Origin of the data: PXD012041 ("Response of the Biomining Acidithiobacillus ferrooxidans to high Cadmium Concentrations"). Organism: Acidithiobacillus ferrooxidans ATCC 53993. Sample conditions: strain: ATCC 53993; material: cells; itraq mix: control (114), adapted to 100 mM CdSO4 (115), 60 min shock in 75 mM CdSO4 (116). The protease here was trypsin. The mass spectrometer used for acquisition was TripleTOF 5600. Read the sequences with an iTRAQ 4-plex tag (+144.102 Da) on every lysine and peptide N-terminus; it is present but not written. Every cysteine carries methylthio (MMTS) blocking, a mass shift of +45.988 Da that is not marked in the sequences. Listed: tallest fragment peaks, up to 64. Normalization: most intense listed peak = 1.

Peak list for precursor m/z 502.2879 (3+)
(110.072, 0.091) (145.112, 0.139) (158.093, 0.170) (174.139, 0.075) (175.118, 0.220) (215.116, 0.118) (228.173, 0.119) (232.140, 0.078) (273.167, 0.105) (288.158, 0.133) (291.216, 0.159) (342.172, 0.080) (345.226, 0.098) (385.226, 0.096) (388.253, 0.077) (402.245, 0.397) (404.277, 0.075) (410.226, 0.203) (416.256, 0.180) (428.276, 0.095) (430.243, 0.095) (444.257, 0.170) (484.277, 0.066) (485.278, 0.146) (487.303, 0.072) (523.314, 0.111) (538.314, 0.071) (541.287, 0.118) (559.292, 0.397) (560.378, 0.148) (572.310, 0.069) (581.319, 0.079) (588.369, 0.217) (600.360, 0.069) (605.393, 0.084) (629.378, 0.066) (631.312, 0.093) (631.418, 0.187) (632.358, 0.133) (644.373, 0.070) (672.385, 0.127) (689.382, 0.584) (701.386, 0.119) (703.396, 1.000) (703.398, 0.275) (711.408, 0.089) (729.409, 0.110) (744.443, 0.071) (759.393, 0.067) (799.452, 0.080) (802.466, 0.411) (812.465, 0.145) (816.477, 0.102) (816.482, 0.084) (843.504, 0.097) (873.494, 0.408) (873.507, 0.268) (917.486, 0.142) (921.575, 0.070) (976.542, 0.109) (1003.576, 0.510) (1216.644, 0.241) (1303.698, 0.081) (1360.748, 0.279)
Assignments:
y1	175.118
y2	232.140
y3	345.226
y4	402.245
y6	632.358
y7	689.382
y8	802.466
y9	917.486
b3	588.369
b4	703.398
b5	816.482
b6	873.507
y1-NH3	158.093
y2-NH3	215.116
y4-NH3	385.226
b5-NH3	799.452
b9-NH3 2+	572.310
a1	174.139
a3	560.378
Possible peptides:
#1 GNKDIGMVGLGR (confidence 99%)
Mods: only the fixed ones; Error: -1.1 ppm; Bond coverage: 8 of 11; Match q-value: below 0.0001; Taxon: Acidithiobacillus ferrooxidans; Order not shown by the fragments: G1-K3, M7-V8